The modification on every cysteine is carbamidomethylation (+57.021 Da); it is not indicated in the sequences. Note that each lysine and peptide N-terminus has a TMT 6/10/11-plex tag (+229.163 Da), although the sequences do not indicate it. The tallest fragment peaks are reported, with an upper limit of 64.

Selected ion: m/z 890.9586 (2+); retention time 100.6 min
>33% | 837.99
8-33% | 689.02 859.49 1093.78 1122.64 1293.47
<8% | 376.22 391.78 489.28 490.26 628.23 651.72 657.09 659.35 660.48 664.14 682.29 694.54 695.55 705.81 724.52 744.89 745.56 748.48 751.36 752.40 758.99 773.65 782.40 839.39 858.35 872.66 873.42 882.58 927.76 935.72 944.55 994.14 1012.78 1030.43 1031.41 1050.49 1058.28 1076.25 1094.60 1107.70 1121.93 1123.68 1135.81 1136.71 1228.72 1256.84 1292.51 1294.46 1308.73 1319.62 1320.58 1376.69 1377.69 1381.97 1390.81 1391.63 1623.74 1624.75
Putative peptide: DEGQAQGDFDIK - 90%
Mods: only the fixed ones | Theoretical neutral mass: 1779.9045 Da | Mass error: -1.0 ppm | Matched intensity: 11% | Protein: Tudor domain-containing protein 7 (Tdrd7, Q8K1H1) | Position in protein: 404-415 | Taxon: Mus musculus
Fragment ions: y1 376.22, y2 489.28, y2+i 490.26, b4 659.35, y4 751.36, b6 858.35, b8 1030.43, y8 1122.64, y8+i 1123.68, b10 1292.51

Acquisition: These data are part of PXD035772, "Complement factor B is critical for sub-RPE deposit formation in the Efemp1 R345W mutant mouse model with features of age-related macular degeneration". Taxonomy: Mus musculus. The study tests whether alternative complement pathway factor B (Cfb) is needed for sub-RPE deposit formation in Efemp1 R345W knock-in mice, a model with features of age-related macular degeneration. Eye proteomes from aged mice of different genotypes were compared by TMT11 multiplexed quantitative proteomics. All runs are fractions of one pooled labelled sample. Enzyme used for proteolysis: trypsin. Acquired on Orbitrap Fusion Lumos with CID. Expect fragment mass errors of up to 0.5 m/z.